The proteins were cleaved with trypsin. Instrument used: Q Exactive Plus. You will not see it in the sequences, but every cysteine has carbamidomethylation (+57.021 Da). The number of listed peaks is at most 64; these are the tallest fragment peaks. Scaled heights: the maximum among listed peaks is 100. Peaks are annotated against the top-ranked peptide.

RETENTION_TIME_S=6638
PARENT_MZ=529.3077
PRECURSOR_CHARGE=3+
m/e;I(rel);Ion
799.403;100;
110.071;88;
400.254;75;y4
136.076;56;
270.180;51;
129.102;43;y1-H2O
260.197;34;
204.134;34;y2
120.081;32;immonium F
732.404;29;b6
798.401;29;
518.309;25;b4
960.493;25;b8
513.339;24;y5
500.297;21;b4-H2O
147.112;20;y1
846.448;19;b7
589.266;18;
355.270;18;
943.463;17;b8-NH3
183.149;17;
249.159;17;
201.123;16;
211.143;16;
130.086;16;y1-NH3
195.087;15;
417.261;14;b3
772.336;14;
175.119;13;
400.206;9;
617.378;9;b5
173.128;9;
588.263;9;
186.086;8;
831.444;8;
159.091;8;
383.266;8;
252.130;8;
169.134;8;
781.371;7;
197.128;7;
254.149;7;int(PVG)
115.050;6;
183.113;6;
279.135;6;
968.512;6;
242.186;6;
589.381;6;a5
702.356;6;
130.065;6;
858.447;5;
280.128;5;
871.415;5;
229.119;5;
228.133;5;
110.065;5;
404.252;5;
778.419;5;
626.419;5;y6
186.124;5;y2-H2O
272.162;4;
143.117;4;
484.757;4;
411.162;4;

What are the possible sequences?
RIFTVDNNLLPVGK
Match probability: 99%
Lower-ranked matches: n/a

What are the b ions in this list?
b3, b4, b5, b6, b7 and b8.

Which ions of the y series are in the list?
y1, y2, y4, y5 and y6.